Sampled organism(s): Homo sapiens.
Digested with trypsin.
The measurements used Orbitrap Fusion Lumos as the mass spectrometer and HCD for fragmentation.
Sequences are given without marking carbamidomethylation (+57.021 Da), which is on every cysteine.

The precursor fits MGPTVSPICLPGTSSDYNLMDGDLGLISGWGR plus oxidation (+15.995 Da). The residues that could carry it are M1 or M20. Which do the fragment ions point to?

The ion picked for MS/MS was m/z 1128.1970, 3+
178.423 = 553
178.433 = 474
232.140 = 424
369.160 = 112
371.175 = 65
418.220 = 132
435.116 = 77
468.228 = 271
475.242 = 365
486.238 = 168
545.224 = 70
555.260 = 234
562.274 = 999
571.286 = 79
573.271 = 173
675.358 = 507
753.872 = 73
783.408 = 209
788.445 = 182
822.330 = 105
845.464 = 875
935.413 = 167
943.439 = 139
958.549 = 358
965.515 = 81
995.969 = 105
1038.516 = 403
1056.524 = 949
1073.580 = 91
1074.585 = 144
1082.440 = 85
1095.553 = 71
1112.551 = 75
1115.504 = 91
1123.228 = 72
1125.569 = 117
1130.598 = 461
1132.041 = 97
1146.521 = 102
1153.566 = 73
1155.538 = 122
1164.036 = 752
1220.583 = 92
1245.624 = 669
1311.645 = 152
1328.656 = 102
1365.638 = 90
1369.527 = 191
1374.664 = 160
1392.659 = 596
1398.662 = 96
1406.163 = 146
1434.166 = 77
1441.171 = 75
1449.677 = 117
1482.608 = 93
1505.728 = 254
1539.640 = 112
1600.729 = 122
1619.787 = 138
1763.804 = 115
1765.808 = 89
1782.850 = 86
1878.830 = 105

The peptide is MGPTVSPICLPGTSSDYNLM[Oxidation]DGDLGLISGWGR; the site is M20. There is a fit between b10 at 1056.524, y22(2+) at 1164.036 and y13 at 1392.659 and M20, and none between b10 at 1056.524, y22(2+) at 1164.036 and y13 at 1392.659 and M1.

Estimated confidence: 0.99
Fragment matches: y2 232.140; b4-H2O 369.160; internal PIC 371.175; y3 418.220; internal M[Oxidation]DGD 435.116; b5-H2O 468.228; y4 475.242; b5 486.238; internal PGTSSD 545.224; b6-H2O 555.260; y5 562.274; b6 573.271; y6 675.358; b8 783.408; y7 788.445; y8 845.464; b9 943.439; y9 958.549; b10-H2O 1038.516; b10 1056.524; y10 1073.580; y21(2+) 1115.504; y11 1130.598; y22-CH4SO(2+) 1132.041; b11 1153.566; y22(2+) 1164.036; y23(2+) 1220.583; y12 1245.624; b13 1311.645; y13-CH4SO 1328.656; y13 1392.659; b16 1600.729; y15 1619.787; b17 1763.804; y16-NH3 1765.808; y16 1782.850